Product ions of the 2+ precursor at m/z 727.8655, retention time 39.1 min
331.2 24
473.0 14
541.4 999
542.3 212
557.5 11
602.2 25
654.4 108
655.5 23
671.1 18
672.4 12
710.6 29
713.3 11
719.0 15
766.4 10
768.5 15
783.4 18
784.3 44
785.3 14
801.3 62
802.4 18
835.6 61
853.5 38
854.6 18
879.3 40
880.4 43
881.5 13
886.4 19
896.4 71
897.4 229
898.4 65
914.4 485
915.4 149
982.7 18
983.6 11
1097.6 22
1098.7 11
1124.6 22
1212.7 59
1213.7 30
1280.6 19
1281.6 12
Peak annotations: 541.4 -> y5, 914.4 -> b8, 897.4 -> b8-NH3, 542.3 -> y5 isotope, 915.4 -> b8 isotope, 654.4 -> y6, 896.4 -> b8-H2O, 898.4 -> b8-NH3 isotope, 801.3 -> b7, 1212.7 -> y11, 784.3 -> b7-NH3, 853.5 -> y8, 1213.7 -> y11 isotope, 602.2 -> b5, 331.2 -> y3, 655.5 -> y6 isotope, 1097.6 -> y10, 1124.6 -> b10, 1280.6 -> b12, 854.6 -> y8 isotope, 802.4 -> b7 isotope, 785.3 -> b7-NH3 isotope, 1281.6 -> b12 isotope, 1098.7 -> y10 isotope
Peptide call: NQDDEQAIPLGVR [99%]
Modified residues: none
Molecular formula: C60H99N19O23
Calculated monoisotopic mass: 1453.7161 Da
Explained intensity: 89%
Backbone bonds with an ion: 7 of 12
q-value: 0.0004
Precursor neutral mass: 1453.716 Da
Order taken from the database: N1-Q2, D4-E5, Q6-A7, P9-L10, G11-V12

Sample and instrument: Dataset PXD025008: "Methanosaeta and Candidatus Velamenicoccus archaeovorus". Recorded for this sample: run type: fraction series; organism: Methanosaeta and Candidatus Velamenicoccus archaeovorus (enrichment culture); material: cells; medium: methanogenic medium with limonene as carbon source; fraction: gel slice 10. Digest: trypsin. The measurements used LTQ Orbitrap Velos as the mass spectrometer and CID for fragmentation. Fragment masses are of low resolution, good to about 0.5 m/z.